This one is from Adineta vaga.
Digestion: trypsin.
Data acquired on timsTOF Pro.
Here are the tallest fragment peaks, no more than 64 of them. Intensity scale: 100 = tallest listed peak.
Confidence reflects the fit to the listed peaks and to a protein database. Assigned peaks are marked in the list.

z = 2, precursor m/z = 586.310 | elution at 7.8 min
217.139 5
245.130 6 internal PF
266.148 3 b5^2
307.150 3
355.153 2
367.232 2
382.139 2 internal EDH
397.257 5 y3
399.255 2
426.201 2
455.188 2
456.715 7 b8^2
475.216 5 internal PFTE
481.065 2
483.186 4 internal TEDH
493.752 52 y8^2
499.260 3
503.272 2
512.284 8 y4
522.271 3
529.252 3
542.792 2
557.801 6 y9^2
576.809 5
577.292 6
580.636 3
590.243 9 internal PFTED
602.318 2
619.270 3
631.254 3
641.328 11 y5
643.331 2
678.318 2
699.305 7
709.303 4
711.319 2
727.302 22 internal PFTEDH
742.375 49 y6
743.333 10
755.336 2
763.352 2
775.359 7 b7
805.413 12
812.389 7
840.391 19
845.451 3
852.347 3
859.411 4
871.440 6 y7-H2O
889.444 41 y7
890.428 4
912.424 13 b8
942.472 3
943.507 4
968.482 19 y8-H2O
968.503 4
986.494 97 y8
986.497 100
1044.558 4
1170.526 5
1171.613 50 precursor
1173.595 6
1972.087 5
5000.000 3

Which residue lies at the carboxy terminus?
The residue is lysine (K).

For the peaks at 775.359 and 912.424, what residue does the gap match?
The difference is 137.065, which corresponds to histidine (H), residue mass 137.059.

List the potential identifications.
GKPFTEDHIK
How sure: secure

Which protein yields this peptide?
mitogen-activated protein kinase (EDS130_LOCUS9641, A0A813ZDX0, Adineta ricciae), residues 242 to 251; the same sequence is also encoded elsewhere (other genes: 8).